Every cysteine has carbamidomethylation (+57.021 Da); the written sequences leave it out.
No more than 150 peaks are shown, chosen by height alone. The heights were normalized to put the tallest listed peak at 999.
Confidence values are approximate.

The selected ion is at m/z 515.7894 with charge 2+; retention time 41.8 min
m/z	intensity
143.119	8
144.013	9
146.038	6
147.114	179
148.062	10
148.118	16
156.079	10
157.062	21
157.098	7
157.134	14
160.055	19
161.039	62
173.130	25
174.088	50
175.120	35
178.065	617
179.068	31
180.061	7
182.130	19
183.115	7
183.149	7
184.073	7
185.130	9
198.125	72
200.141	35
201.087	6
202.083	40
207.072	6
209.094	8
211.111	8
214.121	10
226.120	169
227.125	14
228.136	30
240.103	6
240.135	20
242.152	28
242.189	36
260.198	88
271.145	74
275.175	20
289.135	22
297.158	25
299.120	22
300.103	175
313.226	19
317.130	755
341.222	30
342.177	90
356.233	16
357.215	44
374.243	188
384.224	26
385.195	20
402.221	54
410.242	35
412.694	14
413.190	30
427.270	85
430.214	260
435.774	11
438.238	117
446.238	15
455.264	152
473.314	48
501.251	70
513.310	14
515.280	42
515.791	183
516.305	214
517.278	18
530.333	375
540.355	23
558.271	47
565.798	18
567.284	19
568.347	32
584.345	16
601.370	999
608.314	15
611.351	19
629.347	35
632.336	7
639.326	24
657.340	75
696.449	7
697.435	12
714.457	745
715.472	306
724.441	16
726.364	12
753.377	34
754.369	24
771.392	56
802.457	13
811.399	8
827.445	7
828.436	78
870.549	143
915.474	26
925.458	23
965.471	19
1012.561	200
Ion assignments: 147.114 -> y1 +K | 260.198 -> y2 +I | 374.243 -> y3 +N | 473.314 -> y4 +V | 530.333 -> y5 +G | 601.370 -> y6 +A | 714.457 -> y7 +I | 870.549 -> y8 +K[+27.9949] | 435.774 -> y8^2+ | 317.130 -> b2 +CK[+27.9949] | 430.214 -> b3 +I | 501.251 -> b4 +A | 558.271 -> b5 +G | 657.340 -> b6 +V | 771.392 -> b7 +N | 242.189 -> y2-H2O | 356.233 -> y3-H2O | 357.215 -> y3-NH3 | 513.310 -> y5-NH3 | 584.345 -> y6-NH3 | 697.435 -> y7-NH3 | 427.270 -> y8-NH3^2+ | 299.120 -> b2-H2O | 300.103 -> b2-NH3 | 413.190 -> b3-NH3 | 639.326 -> b6-H2O | 753.377 -> b7-H2O | 754.369 -> b7-NH3 | 289.135 -> a2 | 402.221 -> a3 | 629.347 -> a6 | 515.791 -> parent^2+ | 157.098 -> int. GV | 157.134 -> int. IA-CO | 185.130 -> int. IA | 200.141 -> int. NI-CO | 214.121 -> int. VN | 228.136 -> int. NI | 242.152 -> int. IAG | 341.222 -> int. K[+27.9949]IA | 342.177 -> int. AGVN | 384.224 -> int. GVNI | 148.118 -> y1 isotope
Call: CK[+27.9949]IAGVNIK
Probability correct: 0.90
Other possibilities: none close
Modified residues: formylation on K2; Theoretical neutral mass: 1029.5641 Da; Precursor error: +0.1 ppm; Explained intensity: 64%; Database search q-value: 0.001; From protein: Complement factor H-related protein 5 (CFHR5, Q9BXR6); Residues the ladder does not order: none

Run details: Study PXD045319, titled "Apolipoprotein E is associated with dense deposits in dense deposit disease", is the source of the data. In terms of species, the sample is from Homo sapiens. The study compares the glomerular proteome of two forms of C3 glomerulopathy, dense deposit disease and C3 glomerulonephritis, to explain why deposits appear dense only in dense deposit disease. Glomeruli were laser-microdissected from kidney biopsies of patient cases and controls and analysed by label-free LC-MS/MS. The peptides come from proteins digested with trypsin.